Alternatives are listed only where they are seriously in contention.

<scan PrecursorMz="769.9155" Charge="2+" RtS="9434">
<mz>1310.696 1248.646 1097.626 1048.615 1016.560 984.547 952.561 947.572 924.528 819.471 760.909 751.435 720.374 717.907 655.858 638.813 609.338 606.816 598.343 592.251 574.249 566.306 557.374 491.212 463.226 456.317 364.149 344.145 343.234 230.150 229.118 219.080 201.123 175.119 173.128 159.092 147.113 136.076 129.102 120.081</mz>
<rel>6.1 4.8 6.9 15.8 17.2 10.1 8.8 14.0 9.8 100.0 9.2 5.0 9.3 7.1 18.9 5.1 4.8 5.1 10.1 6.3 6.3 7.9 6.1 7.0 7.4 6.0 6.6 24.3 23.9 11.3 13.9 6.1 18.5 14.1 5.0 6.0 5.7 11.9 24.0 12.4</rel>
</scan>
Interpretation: VEDFTKPLSLSFR, probability 99%
PTMs: none | Molecular formula: C71H111N17O21 | Backbone bonds with an ion: 7 of 12 | Termini: one end was not made by the enzyme
Labelled peaks: 120.081 = imm F | 175.119 = y1 | 201.123 = a2 | 229.118 = b2 | 230.150 = int. TK | 344.145 = b3 | 364.149 = int. DFT | 463.226 = a4 | 491.212 = b4 | 574.249 = b5-H2O | 598.343 = y10²⁺ | 609.338 = y5 | 655.858 = y11²⁺ | 760.909 = p-H2O²⁺ | 819.471 = y7 | 947.572 = y8 | 1048.615 = y9 | 1310.696 = y11

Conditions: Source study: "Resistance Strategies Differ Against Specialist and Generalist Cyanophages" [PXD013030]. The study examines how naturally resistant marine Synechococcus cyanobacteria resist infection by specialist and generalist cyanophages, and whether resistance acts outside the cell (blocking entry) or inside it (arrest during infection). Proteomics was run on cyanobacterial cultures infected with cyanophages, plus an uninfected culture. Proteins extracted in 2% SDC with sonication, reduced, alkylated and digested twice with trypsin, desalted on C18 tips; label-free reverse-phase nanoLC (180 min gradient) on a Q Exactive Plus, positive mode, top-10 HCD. The sample: organism: Synechococcus; treatment: cyanophage infection. Protease used: trypsin. The spectra were recorded with HCD fragmentation.